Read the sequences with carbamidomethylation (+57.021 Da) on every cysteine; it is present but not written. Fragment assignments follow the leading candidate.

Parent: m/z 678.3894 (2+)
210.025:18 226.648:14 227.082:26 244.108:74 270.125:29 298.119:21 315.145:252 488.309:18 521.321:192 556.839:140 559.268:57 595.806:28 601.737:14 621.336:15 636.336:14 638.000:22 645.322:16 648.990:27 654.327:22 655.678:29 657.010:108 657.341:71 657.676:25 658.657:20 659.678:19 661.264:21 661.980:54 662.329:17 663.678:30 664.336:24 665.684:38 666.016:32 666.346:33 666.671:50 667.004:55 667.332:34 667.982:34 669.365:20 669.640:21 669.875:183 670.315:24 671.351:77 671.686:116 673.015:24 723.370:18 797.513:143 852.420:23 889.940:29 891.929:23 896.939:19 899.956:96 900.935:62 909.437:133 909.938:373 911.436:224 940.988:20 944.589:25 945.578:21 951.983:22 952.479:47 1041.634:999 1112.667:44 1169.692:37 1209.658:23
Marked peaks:
244.108 b2
315.145 b3
488.309 y4
521.321 y9^2+
556.839 y10^2+
559.268 b5
669.875 p-NH3^2+
797.513 y7
944.589 y8
1041.634 y9
1112.667 y10
1169.692 y11
1209.658 b11
Possible sequences:
1. WGAPFPVIEIVK | 99%
Calculated mass: 1354.7649 Da; Share of listed intensity explained: 48%; Bonds covered: 7 of 11; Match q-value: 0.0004; Order not fixed by the main ion series: P6-I8, E9-V11

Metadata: Sampled organism(s): Staphylococcus aureus. The sample: strain: USA300 JE2; material: cells; medium: tryptic soy agar with 100 mM MgCl2; time: 24 h growth; extract: streptavidin enrichment of probe-labelled proteins. Digest: trypsin. Instrument and fragmentation method: LTQ Orbitrap, CID.